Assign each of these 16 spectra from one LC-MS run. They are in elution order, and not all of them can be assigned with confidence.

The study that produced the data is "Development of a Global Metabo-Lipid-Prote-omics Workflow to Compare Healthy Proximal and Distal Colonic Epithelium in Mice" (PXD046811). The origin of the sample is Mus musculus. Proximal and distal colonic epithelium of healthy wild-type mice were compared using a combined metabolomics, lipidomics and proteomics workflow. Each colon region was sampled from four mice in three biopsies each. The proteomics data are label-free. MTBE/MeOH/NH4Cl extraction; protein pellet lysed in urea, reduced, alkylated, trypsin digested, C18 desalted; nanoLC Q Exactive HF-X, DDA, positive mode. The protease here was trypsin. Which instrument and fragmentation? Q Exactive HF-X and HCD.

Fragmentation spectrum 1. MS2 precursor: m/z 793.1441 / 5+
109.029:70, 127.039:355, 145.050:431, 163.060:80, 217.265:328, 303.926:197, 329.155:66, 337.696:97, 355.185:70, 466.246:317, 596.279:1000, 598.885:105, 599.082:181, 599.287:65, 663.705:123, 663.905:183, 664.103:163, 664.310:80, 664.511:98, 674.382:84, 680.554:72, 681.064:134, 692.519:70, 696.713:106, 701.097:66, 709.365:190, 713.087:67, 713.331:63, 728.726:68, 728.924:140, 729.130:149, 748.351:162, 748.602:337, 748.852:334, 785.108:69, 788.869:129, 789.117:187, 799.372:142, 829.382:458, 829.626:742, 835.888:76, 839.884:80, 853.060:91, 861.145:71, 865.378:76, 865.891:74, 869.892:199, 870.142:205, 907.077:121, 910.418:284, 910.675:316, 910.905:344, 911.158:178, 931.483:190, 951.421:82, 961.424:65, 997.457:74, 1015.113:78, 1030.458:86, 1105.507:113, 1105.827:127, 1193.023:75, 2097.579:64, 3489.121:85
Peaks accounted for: none made
Rank 1: unassigned
Measured neutral mass: 3960.684 Da

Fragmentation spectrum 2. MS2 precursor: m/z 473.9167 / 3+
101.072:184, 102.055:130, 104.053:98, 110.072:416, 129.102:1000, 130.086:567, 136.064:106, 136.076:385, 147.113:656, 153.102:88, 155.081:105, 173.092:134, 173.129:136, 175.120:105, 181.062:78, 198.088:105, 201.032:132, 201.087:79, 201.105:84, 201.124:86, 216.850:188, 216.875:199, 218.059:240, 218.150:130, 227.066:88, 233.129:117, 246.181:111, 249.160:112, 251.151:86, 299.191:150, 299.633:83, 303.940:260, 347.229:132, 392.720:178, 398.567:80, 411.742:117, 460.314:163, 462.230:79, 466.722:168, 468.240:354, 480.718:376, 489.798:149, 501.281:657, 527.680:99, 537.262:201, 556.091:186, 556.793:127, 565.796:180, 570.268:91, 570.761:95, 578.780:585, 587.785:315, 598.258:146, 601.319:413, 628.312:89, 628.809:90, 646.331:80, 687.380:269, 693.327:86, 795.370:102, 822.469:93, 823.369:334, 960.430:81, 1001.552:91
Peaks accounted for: 147.113 is y1, 347.229 is y3, 460.314 is y4, 646.331 is y11^2, 960.430 is b8, 480.718 is b8^2, 537.262 is b9^2, 129.102 is y1-18, 130.086 is y1-17, 628.312 is b11-18^2, 628.809 is b11-17^2, 468.240 is precursor-17^3, 101.072 is immonium Q, 102.055 is immonium E
Rank 1: KTTEENQELVTK
Confidence in the match: about even, 50%
Competing matches: another sequence or form, about even, 50%
Measured neutral mass: 1418.728 Da

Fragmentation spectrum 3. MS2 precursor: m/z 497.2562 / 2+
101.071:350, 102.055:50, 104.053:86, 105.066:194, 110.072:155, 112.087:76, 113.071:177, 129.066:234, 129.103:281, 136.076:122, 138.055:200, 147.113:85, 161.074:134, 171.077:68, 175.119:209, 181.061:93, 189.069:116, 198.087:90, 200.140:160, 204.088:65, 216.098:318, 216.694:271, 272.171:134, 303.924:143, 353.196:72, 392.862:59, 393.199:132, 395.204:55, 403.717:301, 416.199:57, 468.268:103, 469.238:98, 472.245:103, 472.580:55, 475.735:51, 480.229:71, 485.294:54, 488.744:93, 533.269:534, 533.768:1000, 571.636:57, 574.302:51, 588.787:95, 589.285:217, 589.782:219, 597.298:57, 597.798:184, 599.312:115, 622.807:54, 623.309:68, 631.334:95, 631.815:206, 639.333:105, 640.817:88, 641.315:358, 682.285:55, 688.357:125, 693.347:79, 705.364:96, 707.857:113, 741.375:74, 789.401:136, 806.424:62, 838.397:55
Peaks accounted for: none made
Rank 1: unknown
Measured neutral mass: 992.498 Da

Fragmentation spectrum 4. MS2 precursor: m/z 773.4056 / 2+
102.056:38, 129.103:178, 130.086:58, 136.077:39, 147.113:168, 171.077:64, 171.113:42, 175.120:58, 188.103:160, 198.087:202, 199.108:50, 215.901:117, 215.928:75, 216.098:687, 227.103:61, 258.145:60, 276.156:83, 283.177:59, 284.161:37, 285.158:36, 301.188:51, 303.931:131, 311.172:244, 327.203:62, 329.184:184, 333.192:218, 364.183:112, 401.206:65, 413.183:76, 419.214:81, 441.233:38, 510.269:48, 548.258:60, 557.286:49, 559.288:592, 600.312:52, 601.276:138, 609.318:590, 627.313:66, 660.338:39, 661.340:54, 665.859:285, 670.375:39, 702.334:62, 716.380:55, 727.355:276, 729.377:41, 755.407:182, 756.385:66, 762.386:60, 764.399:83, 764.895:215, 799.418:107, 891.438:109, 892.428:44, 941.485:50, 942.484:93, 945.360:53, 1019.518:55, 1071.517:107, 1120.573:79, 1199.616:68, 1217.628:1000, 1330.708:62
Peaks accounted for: 147.113 is y1, 333.192 is y2, 1217.628 is y10, 609.318 is y10^2, 1330.708 is y11, 665.859 is y11^2, 216.098 is b2, 329.184 is b3, 129.103 is y1-18, 130.086 is y1-17, 1199.616 is y10-18, 600.312 is y10-18^2, 198.087 is b2-18, 311.172 is b3-18, 188.103 is a2, 301.188 is a3, 764.399 is precursor-18^2, 764.895 is precursor-17^2, 102.056 is immonium E
Rank 1: SQIATERDLQAWK
Confidence in the match: about even, 55%
Competing matches: another sequence or form, about even, 45%
Measured neutral mass: 1544.797 Da

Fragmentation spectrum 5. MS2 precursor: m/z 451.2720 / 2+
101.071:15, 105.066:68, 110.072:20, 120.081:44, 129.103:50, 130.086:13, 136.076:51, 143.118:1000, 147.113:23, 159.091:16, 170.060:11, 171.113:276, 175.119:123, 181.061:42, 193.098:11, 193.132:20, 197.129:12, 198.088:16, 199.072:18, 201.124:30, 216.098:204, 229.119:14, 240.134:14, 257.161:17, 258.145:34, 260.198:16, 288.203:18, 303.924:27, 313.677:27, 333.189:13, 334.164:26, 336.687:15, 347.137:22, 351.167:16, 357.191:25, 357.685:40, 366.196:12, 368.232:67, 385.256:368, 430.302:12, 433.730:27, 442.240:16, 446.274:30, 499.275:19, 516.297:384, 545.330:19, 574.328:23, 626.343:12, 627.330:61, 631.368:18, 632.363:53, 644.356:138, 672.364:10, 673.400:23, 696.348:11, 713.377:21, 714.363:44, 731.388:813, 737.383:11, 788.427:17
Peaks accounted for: none made
Rank 1: no peptide assigned
Measured neutral mass: 900.529 Da
A peptide near this m/z would explain some peaks: GISQMPLR (2+, m/z 451.25): 171.113 is b2, 175.119 is y1, 258.145 is b3, 288.203 is y2, 385.256 is y3, 516.297 is y4, 644.356 is y5, 731.388 is y6

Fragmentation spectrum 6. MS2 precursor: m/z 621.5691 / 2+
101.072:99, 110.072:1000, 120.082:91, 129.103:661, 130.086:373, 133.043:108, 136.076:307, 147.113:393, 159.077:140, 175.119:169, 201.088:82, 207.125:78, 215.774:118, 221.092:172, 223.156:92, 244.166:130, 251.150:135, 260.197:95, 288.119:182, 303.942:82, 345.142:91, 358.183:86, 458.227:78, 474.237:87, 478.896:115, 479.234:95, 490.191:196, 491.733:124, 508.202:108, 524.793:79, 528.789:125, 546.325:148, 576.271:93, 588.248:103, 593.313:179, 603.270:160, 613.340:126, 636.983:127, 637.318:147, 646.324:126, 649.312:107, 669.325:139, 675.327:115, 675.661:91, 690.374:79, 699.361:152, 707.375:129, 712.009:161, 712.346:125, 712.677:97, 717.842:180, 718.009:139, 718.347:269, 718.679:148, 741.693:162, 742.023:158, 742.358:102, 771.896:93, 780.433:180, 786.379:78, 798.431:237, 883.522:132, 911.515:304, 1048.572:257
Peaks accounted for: none made
Rank 1: unknown
Measured neutral mass: 1241.124 Da

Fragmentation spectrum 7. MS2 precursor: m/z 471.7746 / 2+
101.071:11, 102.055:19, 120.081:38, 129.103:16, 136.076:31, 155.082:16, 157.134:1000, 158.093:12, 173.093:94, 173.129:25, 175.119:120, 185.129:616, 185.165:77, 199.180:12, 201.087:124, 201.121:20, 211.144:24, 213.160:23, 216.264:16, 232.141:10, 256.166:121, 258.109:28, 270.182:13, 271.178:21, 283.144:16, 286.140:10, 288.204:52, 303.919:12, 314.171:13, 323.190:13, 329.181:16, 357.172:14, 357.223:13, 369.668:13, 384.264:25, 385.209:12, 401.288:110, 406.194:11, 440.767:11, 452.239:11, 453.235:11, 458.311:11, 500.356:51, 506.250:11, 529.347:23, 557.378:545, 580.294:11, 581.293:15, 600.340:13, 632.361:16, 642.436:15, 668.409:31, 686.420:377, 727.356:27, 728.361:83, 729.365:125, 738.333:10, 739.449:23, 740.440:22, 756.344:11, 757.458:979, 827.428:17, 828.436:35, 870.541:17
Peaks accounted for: 175.119 is y1, 288.204 is y2, 401.288 is y3, 529.347 is y4, 158.093 is y1-17, 271.178 is y2-17, 384.264 is y3-17, 329.181 is a3, 101.071 is immonium Q
Rank 1: DLQGQLLR
Confidence in the match: highly likely, 85%
Competing matches: another sequence or form, less likely, 15%
Formula: C40H71N13O13
Measured neutral mass: 941.535 Da

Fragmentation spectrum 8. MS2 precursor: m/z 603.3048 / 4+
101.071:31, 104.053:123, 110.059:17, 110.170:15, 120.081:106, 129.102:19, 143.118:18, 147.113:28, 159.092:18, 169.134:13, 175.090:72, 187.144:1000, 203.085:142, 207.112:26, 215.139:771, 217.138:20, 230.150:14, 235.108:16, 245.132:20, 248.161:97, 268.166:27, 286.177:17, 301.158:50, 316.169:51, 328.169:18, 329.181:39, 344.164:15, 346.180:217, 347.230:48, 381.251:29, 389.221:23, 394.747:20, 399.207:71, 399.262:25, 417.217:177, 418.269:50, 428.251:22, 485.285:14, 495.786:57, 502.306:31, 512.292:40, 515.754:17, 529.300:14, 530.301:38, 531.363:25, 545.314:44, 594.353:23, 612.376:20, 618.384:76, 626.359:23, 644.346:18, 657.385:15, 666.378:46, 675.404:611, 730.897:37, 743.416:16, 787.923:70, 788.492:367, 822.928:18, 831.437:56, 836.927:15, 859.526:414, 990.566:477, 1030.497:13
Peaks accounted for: 101.071 is a1, 159.092 is immonium W
Rank 1: QDNTEELWLLHSNIDAIDKR
Confidence in the match: less likely, 30%
Competing matches: another sequence or form, more likely than not, 70%
Measured neutral mass: 2409.190 Da
Another precursor seems to contribute: TLMALGSLAVTK (2+, m/z 602.85): 147.113 is y1, 215.139 is b2, 248.161 is y2, 346.180 is b3, 347.230 is y3, 417.217 is b4, 418.269 is y4, 530.301 is b5, 618.384 is y6, 675.404 is y7, 788.492 is y8, 859.526 is y9, 990.566 is y10

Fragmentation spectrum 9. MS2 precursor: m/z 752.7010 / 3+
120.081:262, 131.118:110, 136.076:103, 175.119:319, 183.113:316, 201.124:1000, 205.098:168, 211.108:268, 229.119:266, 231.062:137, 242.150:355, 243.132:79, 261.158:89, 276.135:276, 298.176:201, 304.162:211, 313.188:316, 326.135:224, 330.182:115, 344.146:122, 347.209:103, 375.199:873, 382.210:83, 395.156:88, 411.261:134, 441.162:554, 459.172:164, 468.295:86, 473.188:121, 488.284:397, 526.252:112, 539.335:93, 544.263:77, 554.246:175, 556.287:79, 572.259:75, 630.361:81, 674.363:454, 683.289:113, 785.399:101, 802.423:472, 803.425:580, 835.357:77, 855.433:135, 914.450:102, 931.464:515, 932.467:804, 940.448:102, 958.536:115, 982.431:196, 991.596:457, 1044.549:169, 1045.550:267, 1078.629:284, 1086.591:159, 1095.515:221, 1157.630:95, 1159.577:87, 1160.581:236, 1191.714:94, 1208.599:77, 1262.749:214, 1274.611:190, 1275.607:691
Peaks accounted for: none made
Rank 1: no peptide assigned
Measured neutral mass: 2255.081 Da
A peptide near this m/z would explain some peaks: LQALSPELLAPVPR (2+, m/z 752.45): 175.119 is y1, 242.150 is b2, 313.188 is b3, 468.295 is y4, 991.596 is y9, 1078.629 is y10, 1191.714 is y11, 1262.749 is y12

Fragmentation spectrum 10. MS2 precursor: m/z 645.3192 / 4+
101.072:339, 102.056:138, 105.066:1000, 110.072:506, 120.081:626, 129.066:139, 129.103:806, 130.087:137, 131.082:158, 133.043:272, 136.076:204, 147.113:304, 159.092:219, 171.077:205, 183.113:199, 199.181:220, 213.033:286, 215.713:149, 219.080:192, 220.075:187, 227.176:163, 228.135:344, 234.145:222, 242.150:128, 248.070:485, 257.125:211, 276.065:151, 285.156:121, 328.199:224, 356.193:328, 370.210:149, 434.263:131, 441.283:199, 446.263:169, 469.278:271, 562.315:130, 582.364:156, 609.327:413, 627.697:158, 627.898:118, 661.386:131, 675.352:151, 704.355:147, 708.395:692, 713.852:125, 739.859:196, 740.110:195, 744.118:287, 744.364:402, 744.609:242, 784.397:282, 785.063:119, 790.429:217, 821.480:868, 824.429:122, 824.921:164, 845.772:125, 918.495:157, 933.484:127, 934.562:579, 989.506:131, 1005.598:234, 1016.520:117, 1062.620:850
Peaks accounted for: none made
Rank 1: unassigned
Measured neutral mass: 2577.248 Da
A peptide near this m/z would explain some peaks: GAVGALLVYDIAK (2+, m/z 645.38): 129.066 is b2, 147.113 is y1, 228.135 is b3, 285.156 is b4, 356.193 is b5, 446.263 is y4, 469.278 is b6, 582.364 is b7, 609.327 is y5, 708.395 is y6, 821.480 is y7, 934.562 is y8, 1005.598 is y9, 1062.620 is y10

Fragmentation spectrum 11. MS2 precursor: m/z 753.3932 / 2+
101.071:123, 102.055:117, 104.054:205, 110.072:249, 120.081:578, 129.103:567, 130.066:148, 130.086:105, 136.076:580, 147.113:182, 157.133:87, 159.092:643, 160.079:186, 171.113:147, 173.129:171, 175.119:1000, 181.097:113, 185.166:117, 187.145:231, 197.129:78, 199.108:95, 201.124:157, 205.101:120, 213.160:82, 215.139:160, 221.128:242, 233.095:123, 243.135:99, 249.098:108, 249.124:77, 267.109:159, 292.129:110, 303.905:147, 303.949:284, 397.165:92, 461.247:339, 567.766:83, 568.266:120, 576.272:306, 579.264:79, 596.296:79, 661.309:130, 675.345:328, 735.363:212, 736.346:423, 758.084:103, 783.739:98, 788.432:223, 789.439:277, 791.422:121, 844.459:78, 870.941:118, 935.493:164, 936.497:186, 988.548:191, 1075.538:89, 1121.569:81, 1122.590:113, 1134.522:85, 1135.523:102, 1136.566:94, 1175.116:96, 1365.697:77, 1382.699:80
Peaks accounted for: none made
Rank 1: unknown
Measured neutral mass: 1504.772 Da

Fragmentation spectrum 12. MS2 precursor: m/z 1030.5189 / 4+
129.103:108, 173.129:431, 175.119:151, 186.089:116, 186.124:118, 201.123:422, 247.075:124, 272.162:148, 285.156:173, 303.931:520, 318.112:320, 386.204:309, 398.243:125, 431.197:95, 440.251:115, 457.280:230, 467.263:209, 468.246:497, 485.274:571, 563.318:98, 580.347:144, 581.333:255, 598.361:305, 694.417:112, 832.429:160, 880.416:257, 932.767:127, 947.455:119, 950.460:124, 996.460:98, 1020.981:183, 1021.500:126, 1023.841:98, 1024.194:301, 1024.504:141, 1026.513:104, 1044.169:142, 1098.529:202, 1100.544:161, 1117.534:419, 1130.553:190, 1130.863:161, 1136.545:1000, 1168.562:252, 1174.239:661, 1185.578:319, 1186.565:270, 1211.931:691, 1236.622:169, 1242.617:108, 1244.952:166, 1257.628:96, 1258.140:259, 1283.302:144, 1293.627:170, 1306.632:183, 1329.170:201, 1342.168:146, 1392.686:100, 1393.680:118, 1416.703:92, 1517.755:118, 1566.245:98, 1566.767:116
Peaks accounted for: none made
Rank 1: unknown
Measured neutral mass: 4118.046 Da

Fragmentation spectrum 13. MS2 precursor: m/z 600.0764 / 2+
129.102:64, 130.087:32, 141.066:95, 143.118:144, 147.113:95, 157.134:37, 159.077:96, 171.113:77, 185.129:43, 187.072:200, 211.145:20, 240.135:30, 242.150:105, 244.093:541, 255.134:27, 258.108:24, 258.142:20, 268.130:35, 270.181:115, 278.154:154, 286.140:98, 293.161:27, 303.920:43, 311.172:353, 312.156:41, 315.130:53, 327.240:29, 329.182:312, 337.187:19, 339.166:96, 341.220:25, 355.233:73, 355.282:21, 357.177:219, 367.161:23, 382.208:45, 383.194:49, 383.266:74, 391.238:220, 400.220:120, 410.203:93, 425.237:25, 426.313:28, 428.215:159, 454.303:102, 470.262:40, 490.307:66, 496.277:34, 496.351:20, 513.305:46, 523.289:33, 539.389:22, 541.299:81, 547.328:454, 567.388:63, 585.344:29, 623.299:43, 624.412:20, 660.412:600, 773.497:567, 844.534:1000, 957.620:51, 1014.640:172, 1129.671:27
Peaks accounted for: none made
Rank 1: unknown
Measured neutral mass: 1198.138 Da
A peptide near this m/z would explain some peaks: ADGLAILGVLMK (2+, m/z 600.85): 147.113 is y1, 187.072 is b2, 244.093 is b3, 278.154 is y2, 357.177 is b4, 391.238 is y3, 428.215 is b5, 490.307 is y4, 541.299 is b6, 547.328 is y5, 660.412 is y6, 773.497 is y7, 844.534 is y8, 957.620 is y9, 1014.640 is y10, 1129.671 is y11

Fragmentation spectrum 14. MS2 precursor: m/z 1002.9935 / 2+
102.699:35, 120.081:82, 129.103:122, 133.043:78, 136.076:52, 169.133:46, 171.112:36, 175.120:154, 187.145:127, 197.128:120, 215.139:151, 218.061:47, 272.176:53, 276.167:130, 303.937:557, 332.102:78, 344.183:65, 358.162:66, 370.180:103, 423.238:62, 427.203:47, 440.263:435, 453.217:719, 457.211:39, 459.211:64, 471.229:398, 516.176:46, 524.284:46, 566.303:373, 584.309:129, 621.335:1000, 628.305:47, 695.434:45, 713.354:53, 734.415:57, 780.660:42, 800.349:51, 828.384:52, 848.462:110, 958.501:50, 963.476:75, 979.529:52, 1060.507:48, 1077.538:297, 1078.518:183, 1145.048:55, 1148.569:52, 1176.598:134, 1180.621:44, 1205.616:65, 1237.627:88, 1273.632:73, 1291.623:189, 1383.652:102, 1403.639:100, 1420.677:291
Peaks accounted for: none made
Rank 1: no confident match
Measured neutral mass: 2003.972 Da

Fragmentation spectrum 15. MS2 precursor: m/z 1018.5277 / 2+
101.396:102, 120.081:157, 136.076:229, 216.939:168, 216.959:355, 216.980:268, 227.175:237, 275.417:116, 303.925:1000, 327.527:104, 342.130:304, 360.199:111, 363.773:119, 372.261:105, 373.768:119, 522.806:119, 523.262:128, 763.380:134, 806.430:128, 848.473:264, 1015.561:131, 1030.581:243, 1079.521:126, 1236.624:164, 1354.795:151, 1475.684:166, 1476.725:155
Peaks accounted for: none made
Rank 1: no confident match
Measured neutral mass: 2035.041 Da

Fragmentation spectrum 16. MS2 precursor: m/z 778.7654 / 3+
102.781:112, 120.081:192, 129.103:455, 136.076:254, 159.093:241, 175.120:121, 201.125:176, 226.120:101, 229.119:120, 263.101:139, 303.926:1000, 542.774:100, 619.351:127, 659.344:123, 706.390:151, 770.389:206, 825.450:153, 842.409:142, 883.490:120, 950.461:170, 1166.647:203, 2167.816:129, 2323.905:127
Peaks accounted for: none made
Rank 1: no reliable match
Measured neutral mass: 2333.274 Da